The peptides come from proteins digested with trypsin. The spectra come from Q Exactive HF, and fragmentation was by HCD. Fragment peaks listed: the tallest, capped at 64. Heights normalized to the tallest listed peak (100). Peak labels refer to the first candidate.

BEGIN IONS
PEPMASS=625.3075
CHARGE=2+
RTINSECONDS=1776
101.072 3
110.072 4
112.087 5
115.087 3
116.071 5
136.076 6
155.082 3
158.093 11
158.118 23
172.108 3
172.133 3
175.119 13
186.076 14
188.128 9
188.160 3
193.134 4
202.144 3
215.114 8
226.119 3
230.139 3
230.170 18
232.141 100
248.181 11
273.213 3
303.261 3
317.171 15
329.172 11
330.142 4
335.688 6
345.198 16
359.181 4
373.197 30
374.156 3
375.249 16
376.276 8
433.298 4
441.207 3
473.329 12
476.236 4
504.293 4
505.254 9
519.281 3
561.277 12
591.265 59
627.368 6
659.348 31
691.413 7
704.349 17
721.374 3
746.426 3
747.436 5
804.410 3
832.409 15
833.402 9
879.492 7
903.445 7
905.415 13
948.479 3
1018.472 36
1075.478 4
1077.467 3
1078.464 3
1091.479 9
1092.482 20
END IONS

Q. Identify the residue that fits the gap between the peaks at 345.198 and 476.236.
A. The gap is 131.038, which matches methionine (M), residue mass 131.040.

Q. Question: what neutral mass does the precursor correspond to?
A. 1248.600 Da, from (m/z − 1.00728) × 2.

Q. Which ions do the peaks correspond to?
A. 101.072 imm. Q; 112.087 imm. R-NH3; 158.093 y1-NH3+; 175.119 y1+; 215.114 y2-NH3+; 230.170 whole tag; 232.141 y2+; 330.142 y3-NH3+; 345.198 b1+; 476.236 b2+; 591.265 b3+; 659.348 y6+; 704.349 b4+; 804.410 a5+; 832.409 b5+; 903.445 b6+; 905.415 y8+; 1018.472 b7+

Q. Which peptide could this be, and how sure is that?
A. (+229.16)-DMDLQADGR (confidence 0.99)

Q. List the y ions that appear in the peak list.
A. y1, y2, y6 and y8.

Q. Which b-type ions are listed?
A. b1, b2, b3, b4, b5, b6 and b7.

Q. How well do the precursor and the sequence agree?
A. The calculated value is m/z 625.3058, and the resulting error is +2.6 ppm.

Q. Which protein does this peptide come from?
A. Thrombomodulin (Thbd, P15306), residues 269 to 277 (not unique: other genes encoding it, 1).